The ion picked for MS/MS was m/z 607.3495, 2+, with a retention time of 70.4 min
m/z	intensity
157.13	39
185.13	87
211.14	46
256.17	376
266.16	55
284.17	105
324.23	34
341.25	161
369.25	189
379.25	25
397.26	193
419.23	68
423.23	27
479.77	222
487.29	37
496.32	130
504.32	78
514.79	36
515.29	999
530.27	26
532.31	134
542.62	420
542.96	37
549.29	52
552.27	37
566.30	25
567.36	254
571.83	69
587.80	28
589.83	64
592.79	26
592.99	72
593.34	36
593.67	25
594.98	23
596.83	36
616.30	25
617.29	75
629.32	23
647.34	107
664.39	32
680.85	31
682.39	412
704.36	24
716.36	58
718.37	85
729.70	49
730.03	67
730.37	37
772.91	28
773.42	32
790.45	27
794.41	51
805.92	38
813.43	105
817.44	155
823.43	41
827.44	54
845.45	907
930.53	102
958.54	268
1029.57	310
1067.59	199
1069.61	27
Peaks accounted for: 284.17 y2; 397.26 y3; 496.32 y4; 567.36 y5; 682.39 y6; 845.45 y7; 423.23 y7²⁺; 958.54 y8; 479.77 y8²⁺; 1029.57 y9; 515.29 y9²⁺; 571.83 y10²⁺; 185.13 b2; 256.17 b3; 369.25 b4; 532.31 b5; 647.34 b6; 718.37 b7; 817.44 b8; 930.53 b9; 1067.59 b10; 266.16 y2-H2O; 379.25 y3-H2O; 827.44 y7-H2O; 629.32 b6-H2O; 157.13 a2; 341.25 a4; 504.32 a5
Proposed peptide: ALALYDAVIHK (prob. 99%)
Molecular formula: C57H92N14O15; Calculated mass: 1212.6867 Da; Precursor error: -1.8 ppm; Backbone bonds with an ion: 10 of 10; Stretches of unproven order: none

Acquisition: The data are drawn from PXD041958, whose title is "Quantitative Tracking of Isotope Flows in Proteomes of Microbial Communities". Sample conditions: organism: acid mine drainage microbial community; material: biofilm; time: time point 0; setting: laboratory bioreactor, 40 °C, aerobic. Digest: trypsin. The peptide ions were fragmented by CID; the mass spectrometer was LTQ Orbitrap Velos.